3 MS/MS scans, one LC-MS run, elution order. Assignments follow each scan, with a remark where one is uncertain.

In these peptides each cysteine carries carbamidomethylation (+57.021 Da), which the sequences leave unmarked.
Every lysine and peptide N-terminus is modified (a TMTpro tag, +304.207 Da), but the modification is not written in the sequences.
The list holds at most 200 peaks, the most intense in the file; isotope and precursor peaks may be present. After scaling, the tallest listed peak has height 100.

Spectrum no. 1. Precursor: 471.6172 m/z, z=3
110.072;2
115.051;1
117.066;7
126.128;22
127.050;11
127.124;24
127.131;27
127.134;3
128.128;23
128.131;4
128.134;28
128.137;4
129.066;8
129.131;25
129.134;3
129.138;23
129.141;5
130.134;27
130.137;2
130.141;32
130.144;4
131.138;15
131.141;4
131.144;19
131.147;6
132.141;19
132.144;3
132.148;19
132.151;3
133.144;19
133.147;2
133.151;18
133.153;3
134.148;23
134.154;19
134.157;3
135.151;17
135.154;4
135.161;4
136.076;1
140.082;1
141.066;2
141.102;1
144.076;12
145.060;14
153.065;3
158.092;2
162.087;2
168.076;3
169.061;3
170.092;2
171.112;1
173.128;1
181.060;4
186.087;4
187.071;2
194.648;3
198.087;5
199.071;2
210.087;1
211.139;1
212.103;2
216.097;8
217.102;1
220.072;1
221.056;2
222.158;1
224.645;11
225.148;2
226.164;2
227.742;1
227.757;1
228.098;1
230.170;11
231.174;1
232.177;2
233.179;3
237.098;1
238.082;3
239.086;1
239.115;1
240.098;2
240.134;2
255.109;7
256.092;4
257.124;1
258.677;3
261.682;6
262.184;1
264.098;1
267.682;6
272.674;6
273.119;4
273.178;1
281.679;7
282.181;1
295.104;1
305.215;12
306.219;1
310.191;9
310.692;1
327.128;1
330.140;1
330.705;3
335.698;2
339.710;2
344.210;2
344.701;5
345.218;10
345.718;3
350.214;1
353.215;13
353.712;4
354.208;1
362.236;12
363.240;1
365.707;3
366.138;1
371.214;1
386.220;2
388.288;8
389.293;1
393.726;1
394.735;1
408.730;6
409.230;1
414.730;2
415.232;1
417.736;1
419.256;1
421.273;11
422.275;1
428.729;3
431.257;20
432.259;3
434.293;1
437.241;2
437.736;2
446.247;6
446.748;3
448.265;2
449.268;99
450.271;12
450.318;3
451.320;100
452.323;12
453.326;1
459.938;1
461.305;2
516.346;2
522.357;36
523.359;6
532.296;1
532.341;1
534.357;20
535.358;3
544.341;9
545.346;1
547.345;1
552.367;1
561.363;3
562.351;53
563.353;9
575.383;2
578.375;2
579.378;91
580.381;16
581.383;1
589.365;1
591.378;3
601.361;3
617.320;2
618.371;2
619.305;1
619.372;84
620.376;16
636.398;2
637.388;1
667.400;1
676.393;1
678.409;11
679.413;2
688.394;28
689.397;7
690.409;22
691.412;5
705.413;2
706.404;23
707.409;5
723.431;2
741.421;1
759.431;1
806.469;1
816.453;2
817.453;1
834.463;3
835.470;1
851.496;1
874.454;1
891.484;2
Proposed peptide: GSLGSQGAK (confidence 0.99)
Observed mass: 1411.830 Da
Labelled peaks: 117.066 (int(GS-CO)) | 126.128 (reporter) | 127.050 (int(GS-H2O)) | 127.124 (reporter) | 127.131 (reporter) | 127.134 (reporter) | 128.128 (reporter) | 128.131 (reporter) | 128.134 (reporter) | 128.137 (reporter) | 129.066 (int(GA)) | 129.131 (reporter) | 129.134 (reporter) | 129.138 (reporter) | 129.141 (reporter) | 130.134 (reporter) | 130.137 (reporter) | 130.141 (reporter) | 130.144 (reporter) | 131.138 (reporter) | 131.141 (reporter) | 131.144 (reporter) | 131.147 (reporter) | 132.141 (reporter) | 132.144 (reporter) | 132.148 (reporter) | 132.151 (reporter) | 133.144 (reporter) | 133.147 (reporter) | 133.151 (reporter) | 133.153 (reporter) | 134.148 (reporter) | 134.154 (reporter) | 134.157 (reporter) | 135.151 (reporter) | 135.154 (reporter) | 135.161 (reporter) | 145.060 (int(GS)) | 158.092 (int(QG-CO)) | 171.112 (int(LG)) | 186.087 (int(QG)) | 198.087 (int(SQ-H2O)) | 216.097 (int(SQ)) | 217.102 (int(SQ) 13C) | 226.164 (y1++) | 255.109 (int(GSQ-H2O)) | 257.124 (int(QGA)) | 261.682 (y2++) | 262.184 (y2++ 13C) | 273.119 (int(GSQ)) | 281.679 (y3-NH3++) | 282.181 (y3-NH3++ 13C) | 305.215 (whole tag) | 306.219 (whole tag 13C) | 330.140 (int(GSQG)) | 362.236 (b1+) | 363.240 (b1+ 13C) | 417.736 (y6-NH3++) | 421.273 (a2+) | 422.275 (a2+ 13C) | 431.257 (b2-H2O+) | 432.259 (b2-H2O+ 13C) | 434.293 (y1-NH3+) | 449.268 (b2+) | 450.271 (b2+ 13C) | 451.320 (y1+) | 452.323 (y1+ 13C) | 453.326 (y1+ 13C2) | 522.357 (y2+) | 523.359 (y2+ 13C) | 534.357 (a3+) | 535.358 (a3+ 13C) | 544.341 (b3-H2O+) | 545.346 (b3-H2O+ 13C) | 561.363 (y3-H2O+) | 562.351 (b3+) | 563.353 (b3+ 13C) | 579.378 (y3+) | 580.381 (y3+ 13C) | 581.383 (y3+ 13C2) | 591.378 (a4+) | 601.361 (b4-H2O+) | 619.372 (b4+) | 620.376 (b4+ 13C) | 678.409 (a5+) | 679.413 (a5+ 13C) | 688.394 (b5-H2O+) | 689.397 (b5-H2O+ 13C) | 690.409 (y4-NH3+) | 691.412 (y4-NH3+ 13C) | 706.404 (b5+) | 707.409 (b5+ 13C) | 806.469 (a6+) | 816.453 (b6-H2O+) | 817.453 (b6-H2O+ 13C) | 834.463 (b6+) | 835.470 (b6+ 13C) | 851.496 (y6+) | 874.454 (b7-NH3+) | 891.484 (b7+)

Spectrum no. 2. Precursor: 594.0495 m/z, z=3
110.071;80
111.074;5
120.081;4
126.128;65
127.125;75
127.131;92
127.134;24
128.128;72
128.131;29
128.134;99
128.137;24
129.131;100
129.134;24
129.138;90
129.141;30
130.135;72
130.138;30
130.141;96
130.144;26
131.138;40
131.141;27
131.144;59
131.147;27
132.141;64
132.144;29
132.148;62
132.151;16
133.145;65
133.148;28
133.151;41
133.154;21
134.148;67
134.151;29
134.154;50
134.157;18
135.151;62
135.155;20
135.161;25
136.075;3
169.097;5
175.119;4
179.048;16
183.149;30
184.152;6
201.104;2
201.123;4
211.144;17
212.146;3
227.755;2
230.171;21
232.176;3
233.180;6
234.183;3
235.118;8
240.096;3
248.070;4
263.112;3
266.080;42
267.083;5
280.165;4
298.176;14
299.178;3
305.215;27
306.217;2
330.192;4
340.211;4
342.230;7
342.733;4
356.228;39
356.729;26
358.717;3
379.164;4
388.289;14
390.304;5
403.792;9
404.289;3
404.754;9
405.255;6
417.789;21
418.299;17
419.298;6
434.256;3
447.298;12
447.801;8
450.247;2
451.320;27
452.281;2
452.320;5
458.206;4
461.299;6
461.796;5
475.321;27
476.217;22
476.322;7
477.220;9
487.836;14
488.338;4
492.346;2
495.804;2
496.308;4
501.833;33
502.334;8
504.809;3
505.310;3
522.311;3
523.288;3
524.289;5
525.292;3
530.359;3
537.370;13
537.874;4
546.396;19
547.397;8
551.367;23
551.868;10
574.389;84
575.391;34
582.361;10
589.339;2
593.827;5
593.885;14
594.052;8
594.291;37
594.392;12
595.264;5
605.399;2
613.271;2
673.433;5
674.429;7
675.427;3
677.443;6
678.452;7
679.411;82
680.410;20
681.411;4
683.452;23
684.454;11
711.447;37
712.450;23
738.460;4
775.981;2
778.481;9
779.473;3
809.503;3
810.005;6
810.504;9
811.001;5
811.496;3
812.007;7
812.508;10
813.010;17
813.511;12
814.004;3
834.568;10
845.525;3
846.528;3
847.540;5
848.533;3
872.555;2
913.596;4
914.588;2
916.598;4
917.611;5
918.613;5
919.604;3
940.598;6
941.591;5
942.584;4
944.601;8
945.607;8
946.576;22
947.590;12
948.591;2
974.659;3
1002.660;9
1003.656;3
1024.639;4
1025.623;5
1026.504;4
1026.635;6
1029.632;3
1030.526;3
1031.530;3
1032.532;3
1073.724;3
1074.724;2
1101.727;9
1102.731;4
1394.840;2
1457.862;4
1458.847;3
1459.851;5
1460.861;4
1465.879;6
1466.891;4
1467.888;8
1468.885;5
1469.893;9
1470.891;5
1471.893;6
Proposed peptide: KPPAGNKR (confidence 0.50); PKPAVPMK (confidence 0.20)
More than one peptide fits the precursor and some of the fragments.
Observed mass: 1779.127 Da
Labelled peaks (best match): 126.128 (reporter) | 127.125 (reporter) | 127.131 (reporter) | 127.134 (reporter) | 128.128 (reporter) | 128.131 (reporter) | 128.134 (reporter) | 128.137 (reporter) | 129.131 (reporter) | 129.134 (reporter) | 129.138 (reporter) | 129.141 (reporter) | 130.135 (reporter) | 130.138 (reporter) | 130.141 (reporter) | 130.144 (reporter) | 131.138 (reporter) | 131.141 (reporter) | 131.144 (reporter) | 131.147 (reporter) | 132.141 (reporter) | 132.144 (reporter) | 132.148 (reporter) | 132.151 (reporter) | 133.145 (reporter) | 133.148 (reporter) | 133.151 (reporter) | 133.154 (reporter) | 134.148 (reporter) | 134.151 (reporter) | 134.154 (reporter) | 134.157 (reporter) | 135.151 (reporter) | 135.155 (reporter) | 135.161 (reporter) | 175.119 (y1+) | 305.215 (whole tag) | 306.217 (whole tag 13C) | 417.789 (b2++) | 501.833 (b4++) | 502.334 (b4++ 13C) | 594.052 (prec+++) | 594.392 (prec+++ 13C) | 778.481 (y4+) | 834.568 (b2+) | 914.588 (b3-NH3+) | 946.576 (y6+) | 974.659 (a4+) | 1002.660 (b4+) | 1003.656 (b4+ 13C)

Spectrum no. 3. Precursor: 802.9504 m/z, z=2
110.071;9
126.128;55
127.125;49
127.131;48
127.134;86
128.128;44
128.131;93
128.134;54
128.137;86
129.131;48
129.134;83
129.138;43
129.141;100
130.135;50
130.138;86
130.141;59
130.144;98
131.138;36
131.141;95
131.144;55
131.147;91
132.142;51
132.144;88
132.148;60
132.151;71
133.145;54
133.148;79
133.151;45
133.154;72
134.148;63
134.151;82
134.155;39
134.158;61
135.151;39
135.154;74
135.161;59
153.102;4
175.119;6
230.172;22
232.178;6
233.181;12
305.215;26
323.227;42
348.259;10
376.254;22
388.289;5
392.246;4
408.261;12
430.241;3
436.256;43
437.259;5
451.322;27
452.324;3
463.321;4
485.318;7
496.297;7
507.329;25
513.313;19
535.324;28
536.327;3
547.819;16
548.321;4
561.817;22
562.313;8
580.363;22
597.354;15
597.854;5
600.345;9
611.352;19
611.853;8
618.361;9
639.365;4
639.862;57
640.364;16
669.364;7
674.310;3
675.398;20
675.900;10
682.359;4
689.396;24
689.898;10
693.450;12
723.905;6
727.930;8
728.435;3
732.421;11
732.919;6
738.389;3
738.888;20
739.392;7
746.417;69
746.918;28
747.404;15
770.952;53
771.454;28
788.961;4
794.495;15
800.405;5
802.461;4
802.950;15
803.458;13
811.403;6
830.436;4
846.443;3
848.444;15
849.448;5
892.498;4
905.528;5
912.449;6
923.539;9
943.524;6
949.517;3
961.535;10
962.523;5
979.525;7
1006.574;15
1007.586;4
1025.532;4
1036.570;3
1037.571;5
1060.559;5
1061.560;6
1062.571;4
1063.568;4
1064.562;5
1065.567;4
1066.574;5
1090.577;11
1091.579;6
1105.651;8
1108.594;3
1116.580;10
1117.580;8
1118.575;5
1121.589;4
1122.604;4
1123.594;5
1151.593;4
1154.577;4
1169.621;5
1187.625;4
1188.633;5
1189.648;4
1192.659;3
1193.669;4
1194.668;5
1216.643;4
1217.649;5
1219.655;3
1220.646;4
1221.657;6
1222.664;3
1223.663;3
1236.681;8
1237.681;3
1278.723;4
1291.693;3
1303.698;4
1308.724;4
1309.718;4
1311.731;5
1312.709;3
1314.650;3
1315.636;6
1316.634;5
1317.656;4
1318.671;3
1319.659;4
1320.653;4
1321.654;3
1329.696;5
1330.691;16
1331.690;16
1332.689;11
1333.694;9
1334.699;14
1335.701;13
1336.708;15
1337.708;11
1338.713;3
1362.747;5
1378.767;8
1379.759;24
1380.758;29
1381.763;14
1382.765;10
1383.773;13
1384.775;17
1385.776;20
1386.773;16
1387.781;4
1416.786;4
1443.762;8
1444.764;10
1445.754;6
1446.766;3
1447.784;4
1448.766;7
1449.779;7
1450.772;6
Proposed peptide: MVM(ox)ETIEK (confidence 0.99)
Observed mass: 1603.886 Da
Labelled peaks: 126.128 (reporter) | 127.125 (reporter) | 127.131 (reporter) | 127.134 (reporter) | 128.128 (reporter) | 128.131 (reporter) | 128.134 (reporter) | 128.137 (reporter) | 129.131 (reporter) | 129.134 (reporter) | 129.138 (reporter) | 129.141 (reporter) | 130.135 (reporter) | 130.138 (reporter) | 130.141 (reporter) | 130.144 (reporter) | 131.138 (reporter) | 131.141 (reporter) | 131.144 (reporter) | 131.147 (reporter) | 132.142 (reporter) | 132.144 (reporter) | 132.148 (reporter) | 132.151 (reporter) | 133.145 (reporter) | 133.148 (reporter) | 133.151 (reporter) | 133.154 (reporter) | 134.148 (reporter) | 134.151 (reporter) | 134.155 (reporter) | 134.158 (reporter) | 135.151 (reporter) | 135.154 (reporter) | 135.161 (reporter) | 305.215 (whole tag) | 408.261 (a1+) | 436.256 (b1+) | 437.259 (b1+ 13C) | 451.322 (y1+) | 452.324 (y1+ 13C) | 507.329 (a2+) | 535.324 (b2+) | 536.327 (b2+ 13C) | 580.363 (y2+) | 618.361 (b3-CH4SO+) | 682.359 (b3+) | 693.450 (y3+) | 747.404 (b4-CH4SO+) | 770.952 (prec-CH4SO++) | 771.454 (prec-CH4SO++ 13C) | 794.495 (y4+) | 802.950 (prec++) | 803.458 (prec++ 13C) | 811.403 (b4+) | 905.528 (y5-H2O+) | 912.449 (b5+) | 923.539 (y5+) | 961.535 (b6-CH4SO+) | 1006.574 (y6-CH4SO+) | 1025.532 (b6+) | 1090.577 (b7-CH4SO+) | 1091.579 (b7-CH4SO+ 13C) | 1105.651 (y7-CH4SO+) | 1154.577 (b7+)

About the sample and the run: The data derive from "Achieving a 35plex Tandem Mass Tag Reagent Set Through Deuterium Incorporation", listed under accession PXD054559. Source species: Homo sapiens. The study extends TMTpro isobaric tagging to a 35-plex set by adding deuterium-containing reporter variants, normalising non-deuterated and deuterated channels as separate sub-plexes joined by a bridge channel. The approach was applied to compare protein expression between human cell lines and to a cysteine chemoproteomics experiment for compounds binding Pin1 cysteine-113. Proteolysis was carried out with trypsin. Spectra were acquired by HCD fragmentation.